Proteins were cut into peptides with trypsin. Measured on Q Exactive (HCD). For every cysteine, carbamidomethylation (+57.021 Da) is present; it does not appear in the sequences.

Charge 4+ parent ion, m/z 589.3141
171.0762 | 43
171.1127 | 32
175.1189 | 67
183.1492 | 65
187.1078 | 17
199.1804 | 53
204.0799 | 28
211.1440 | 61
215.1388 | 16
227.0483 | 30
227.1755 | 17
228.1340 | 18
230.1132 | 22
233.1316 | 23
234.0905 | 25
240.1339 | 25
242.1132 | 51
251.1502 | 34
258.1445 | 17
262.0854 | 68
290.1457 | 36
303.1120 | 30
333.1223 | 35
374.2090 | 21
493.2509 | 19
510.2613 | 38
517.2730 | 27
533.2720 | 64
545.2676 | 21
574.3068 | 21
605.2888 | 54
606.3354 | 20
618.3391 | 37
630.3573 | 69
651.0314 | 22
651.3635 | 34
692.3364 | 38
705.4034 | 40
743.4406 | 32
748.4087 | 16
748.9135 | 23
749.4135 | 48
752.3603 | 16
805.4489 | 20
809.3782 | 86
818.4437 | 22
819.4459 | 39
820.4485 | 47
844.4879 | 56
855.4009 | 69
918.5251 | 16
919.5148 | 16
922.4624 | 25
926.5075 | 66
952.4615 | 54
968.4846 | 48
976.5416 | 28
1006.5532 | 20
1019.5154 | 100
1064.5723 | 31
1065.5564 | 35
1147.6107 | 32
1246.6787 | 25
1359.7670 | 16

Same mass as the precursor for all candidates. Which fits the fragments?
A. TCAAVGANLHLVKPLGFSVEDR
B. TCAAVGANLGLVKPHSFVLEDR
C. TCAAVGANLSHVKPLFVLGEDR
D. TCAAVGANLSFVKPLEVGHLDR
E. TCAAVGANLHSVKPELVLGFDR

TCAAVGANLHLVKPLGFSVEDR, choice A. The number of matched b and y ions is 18 for A, 8 for B, 9 for C, 9 for D and 9 for E.

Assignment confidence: near certain, 99%
Peak labels: {"175.1189": "y(1)", "228.1340": "internal AVG", "234.0905": "a(2)", "262.0854": "b(2)", "290.1457": "y(2)", "303.1120": "internal CAA", "333.1223": "b(3)", "510.2613": "y(9)²⁺", "574.3068": "y(10)²⁺", "605.2888": "y(5)", "651.0314": "y(18)³⁺", "651.3635": "y(18)³⁺ isotope", "748.9135": "y(13)²⁺", "752.3603": "y(6)", "805.4489": "y(14)²⁺", "809.3782": "y(7)", "922.4624": "y(8)", "926.5075": "y(17)²⁺", "1019.5154": "y(9)", "1147.6107": "y(10)", "1246.6787": "y(11)", "1359.7670": "y(12)"}